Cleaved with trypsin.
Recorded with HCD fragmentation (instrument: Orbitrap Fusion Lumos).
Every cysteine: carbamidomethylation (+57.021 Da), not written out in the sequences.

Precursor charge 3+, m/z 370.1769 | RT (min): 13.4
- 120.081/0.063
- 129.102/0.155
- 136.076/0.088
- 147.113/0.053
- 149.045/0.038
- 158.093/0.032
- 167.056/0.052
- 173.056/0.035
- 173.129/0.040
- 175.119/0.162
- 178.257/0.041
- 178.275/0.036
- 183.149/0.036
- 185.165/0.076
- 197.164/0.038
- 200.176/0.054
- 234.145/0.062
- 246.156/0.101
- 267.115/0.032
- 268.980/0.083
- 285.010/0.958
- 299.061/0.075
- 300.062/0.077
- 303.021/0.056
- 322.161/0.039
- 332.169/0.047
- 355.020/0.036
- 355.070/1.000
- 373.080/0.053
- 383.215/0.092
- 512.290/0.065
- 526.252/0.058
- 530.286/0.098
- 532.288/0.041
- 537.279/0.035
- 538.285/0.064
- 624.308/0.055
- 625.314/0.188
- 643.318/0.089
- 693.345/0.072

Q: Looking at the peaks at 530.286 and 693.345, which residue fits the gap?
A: Gap: 163.059 | Match: tyrosine (Y) | Residue mass: 163.063

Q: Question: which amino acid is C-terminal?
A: Arginine, written R.

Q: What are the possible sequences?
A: DGDKYFHAR
Estimated confidence: near certain

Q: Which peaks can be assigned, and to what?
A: 175.119 y1 +R, 246.156 y2 +A, 383.215 y3 +H, 530.286 y4 +F, 693.345 y5 +Y, 173.056 b2 +DG, 158.093 y1-NH3, 120.081 Imm-F, 136.076 Imm-Y

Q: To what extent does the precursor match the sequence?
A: The mass error is -0.8 ppm, as the calculated m/z is 370.1772.

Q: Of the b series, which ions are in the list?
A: b2.